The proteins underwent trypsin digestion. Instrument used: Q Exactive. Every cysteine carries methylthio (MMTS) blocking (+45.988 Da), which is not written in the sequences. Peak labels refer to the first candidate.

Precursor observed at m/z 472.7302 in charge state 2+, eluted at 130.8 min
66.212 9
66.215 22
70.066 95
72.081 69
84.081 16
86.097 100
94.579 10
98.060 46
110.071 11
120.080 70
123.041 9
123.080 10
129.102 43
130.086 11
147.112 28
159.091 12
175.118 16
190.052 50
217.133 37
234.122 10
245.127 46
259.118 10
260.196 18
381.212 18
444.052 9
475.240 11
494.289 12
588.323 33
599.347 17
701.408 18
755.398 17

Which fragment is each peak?
147.112 y1, 381.212 y3, 494.289 y4, 755.398 y6, 190.052 b1, 129.102 y1-H2O, 130.086 y1-NH3, 84.081 imm K-NH3, 86.097 imm L/I, 120.080 imm F

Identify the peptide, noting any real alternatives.
(+42.01)-M(+15.99)NFLSFK
Conf.: 98%
Other contenders: -

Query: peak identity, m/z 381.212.
Identity of m/z 381.212: y3 - the last 3 residues (SFK), charge 1+.

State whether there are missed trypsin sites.
No, none.

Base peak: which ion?
That's imm L/I at m/z 86.097, in other words the immonium ion of leucine or isoleucine.

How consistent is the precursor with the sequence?
Expected m/z 472.7309; deviation -1.6 ppm.